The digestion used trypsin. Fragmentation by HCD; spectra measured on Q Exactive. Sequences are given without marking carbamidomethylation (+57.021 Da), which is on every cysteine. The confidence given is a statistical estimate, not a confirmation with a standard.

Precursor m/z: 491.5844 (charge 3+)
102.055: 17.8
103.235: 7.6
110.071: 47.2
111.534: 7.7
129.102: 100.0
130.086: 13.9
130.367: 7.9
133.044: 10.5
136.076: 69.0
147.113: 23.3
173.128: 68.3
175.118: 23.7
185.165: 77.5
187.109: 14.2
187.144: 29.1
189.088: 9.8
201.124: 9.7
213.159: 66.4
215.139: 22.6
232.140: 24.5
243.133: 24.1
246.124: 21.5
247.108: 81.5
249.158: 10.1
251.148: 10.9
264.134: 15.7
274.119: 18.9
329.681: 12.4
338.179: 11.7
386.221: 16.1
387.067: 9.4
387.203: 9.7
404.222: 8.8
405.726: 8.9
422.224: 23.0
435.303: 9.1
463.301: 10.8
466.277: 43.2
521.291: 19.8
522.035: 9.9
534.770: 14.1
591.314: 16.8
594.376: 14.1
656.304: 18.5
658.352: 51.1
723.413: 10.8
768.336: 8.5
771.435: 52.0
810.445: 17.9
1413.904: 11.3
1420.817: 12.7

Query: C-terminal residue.
Lysine (K).

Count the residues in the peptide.
The peptide is 11 residues long.

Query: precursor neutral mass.
1471.731 Da, found by subtracting 1.00728 from the m/z and multiplying the difference by 3.

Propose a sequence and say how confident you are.
1. QYLEESEKYRK (prob. 0.99)

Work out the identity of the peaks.
m/z 102.055: E immonium
m/z 129.102: y(1)-18
m/z 130.086: y(1)-17
m/z 136.076: Y immonium
m/z 147.113: y(1)
m/z 264.134: a(2)
m/z 274.119: b(2)-18
m/z 387.203: b(3)-18
m/z 405.726: y(6)^2
m/z 466.277: y(3)
m/z 534.770: y(8)^2
m/z 591.314: y(9)^2
m/z 594.376: y(4)
m/z 723.413: y(5)
m/z 810.445: y(6)
Likely co-fragmented peptide: VLLHVSTSK, 2+, precursor 492.30. Ions: b(2) 213.159, y(4) 422.224, b(4) 463.301, y(5) 521.291, y(6) 658.352, y(7) 771.435